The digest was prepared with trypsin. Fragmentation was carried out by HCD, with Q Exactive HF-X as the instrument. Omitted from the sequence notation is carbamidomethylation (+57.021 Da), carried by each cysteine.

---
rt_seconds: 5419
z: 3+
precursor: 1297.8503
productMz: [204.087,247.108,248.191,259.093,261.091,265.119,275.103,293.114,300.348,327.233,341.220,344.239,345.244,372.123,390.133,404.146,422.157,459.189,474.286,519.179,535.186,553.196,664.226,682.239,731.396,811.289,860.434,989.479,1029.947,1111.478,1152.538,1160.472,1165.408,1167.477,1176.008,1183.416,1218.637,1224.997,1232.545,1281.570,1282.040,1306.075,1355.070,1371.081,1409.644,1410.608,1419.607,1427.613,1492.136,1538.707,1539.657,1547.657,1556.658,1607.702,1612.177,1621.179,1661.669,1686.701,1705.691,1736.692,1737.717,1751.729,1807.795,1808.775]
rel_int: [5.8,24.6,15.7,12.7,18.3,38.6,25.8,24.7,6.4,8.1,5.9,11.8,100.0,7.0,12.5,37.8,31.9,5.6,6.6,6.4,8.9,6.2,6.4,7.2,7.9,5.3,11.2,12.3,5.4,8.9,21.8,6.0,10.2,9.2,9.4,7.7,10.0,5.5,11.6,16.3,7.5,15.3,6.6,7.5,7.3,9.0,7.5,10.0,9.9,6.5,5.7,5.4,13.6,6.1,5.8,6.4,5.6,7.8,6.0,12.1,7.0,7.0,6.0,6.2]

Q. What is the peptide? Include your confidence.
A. EYEMEEENEFLEYNHAES(+79.97)EQEYEEEQEPPK(+4.03) 0.99

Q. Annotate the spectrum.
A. 345.244 is y3 | 265.119 is a2 | 404.146 is b3-H2O | 422.157 is b3 | 275.103 is b2-H2O | 293.114 is b2 | 1152.538 is y9 | 261.091 is int EM | 1281.570 is y10 | 248.191 is y2 | 1306.075 is y21-H3PO4++ | 1556.658 is y25-H3PO4++ | 259.093 is int EE | 390.133 is int EME | 989.479 is y8 | 1232.545 is y20-H3PO4++ | 860.434 is y7 | 1165.408 is b9-H2O | 1427.613 is y23-H3PO4++ | 1492.136 is y24-H3PO4++ | 1176.008 is y19-H3PO4++ | 535.186 is b4-H2O | 1111.478 is y18-H3PO4++ | 327.233 is y3-H2O | 731.396 is y6 | 1686.701 is y27-H3PO4++ | 1183.416 is b9 | 1419.607 is y22++ | 1409.644 is y11 | 682.239 is b5 | 372.123 is int EME-H2O | 474.286 is y4 | 1355.070 is y21++ | 1538.707 is y12 | 1621.179 is y26-H3PO4++ | 519.179 is int EMEE | 664.226 is b5-H2O | 553.196 is b4 | 1607.702 is y13-H3PO4 | 1705.691 is y13 | 1807.795 is y15-H3PO4 | 1160.472 is y18++ | 1661.669 is y26-NH3++ | 1224.997 is y19++ | 1029.947 is y17-H3PO4++ | 811.289 is b6

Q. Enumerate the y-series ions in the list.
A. y2, y3, y4, y6, y7, y8, y9, y10, y11, y12, y13, y18, y19, y21 and y22.

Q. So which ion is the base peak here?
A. Ion: y3. m/z: 345.244. Corresponds to the last 3 residues (PPK), charge 1+.